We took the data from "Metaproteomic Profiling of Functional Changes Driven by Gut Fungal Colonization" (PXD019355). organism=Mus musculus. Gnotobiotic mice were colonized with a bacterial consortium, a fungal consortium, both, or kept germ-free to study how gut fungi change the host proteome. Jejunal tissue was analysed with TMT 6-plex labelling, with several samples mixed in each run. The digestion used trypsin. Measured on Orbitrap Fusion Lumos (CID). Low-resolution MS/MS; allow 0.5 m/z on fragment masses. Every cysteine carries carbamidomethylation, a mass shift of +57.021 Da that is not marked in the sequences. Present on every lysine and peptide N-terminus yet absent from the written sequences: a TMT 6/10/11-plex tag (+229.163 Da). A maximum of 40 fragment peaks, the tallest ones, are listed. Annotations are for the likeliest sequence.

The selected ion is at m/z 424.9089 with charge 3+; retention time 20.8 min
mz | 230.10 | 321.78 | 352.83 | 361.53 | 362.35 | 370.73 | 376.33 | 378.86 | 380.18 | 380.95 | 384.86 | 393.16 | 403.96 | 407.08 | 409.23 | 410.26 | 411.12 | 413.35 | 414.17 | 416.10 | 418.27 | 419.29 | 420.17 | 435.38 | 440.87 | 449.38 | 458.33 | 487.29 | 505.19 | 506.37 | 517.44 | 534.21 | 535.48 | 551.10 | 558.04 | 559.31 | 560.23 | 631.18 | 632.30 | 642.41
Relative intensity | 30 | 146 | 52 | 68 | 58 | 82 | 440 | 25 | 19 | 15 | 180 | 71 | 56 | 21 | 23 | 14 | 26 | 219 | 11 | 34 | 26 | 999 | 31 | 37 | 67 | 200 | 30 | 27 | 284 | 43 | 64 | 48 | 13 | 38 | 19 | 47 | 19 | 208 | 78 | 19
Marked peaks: y3²⁺ (321.78), y1 (376.33), y4²⁺ (378.86), b5²⁺ (384.86), b2 (418.27), p-H2O³⁺ (419.29), b6²⁺ (449.38), y2 (505.19), y2 isotope (506.37), b3 (517.44), b4 (631.18), b4 isotope (632.30)
Best match: MGVNHEK
Match confidence: almost certain, 99%
Other candidates: none
Chemical formula: C49[13C]8H95N13[15N]2O15S
Theoretical neutral mass: 1271.7062 Da
Precursor error: -1.0 ppm
Explained intensity: 69%
Backbone bonds with an ion: 5 of 6
Neutral mass: 1271.705 Da
Peptide ends: one end was not made by the enzyme